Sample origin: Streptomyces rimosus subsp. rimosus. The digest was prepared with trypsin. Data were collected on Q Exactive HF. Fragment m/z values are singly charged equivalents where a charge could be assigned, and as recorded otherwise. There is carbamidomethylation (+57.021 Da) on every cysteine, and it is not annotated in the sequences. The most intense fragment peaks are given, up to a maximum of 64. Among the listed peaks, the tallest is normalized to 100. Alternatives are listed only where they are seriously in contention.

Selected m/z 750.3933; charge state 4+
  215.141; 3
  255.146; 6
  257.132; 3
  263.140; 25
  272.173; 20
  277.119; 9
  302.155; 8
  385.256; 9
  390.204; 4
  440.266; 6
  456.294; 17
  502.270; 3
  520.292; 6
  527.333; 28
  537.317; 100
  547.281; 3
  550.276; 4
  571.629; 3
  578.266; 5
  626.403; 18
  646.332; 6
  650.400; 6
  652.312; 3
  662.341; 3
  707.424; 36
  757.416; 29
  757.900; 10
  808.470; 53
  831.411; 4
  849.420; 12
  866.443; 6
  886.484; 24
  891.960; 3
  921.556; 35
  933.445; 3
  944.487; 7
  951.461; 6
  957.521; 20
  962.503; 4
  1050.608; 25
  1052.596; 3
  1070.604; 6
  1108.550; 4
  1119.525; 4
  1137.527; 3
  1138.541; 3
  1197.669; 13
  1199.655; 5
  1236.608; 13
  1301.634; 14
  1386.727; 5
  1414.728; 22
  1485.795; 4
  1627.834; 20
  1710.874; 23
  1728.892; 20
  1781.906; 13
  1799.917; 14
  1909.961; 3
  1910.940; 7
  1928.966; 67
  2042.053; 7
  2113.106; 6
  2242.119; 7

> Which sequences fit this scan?
ATAHGSIALGHNGNLVNTAELAEMVAALPR 0.99

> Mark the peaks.
* 255.146 = y2-NH3
* 272.173 = y2
* 302.155 = internal MVA
* 385.256 = y3
* 456.294 = y4
* 527.333 = y5
* 626.403 = y6
* 886.484 = y8
* 891.960 = b19-NH3++
* 957.521 = y9
* 1052.596 = y10-H2O
* 1070.604 = y10
* 1199.655 = y11
* 1236.608 = b25++
* 1301.634 = b14
* 1386.727 = a15
* 1414.728 = b15
* 1485.795 = y14
* 1627.834 = b17
* 1710.874 = b18-H2O
* 1728.892 = b18
* 1781.906 = b19-H2O
* 1799.917 = b19
* 1910.940 = b20-H2O
* 1928.966 = b20
* 2042.053 = b21
* 2113.106 = b22
* 2242.119 = b23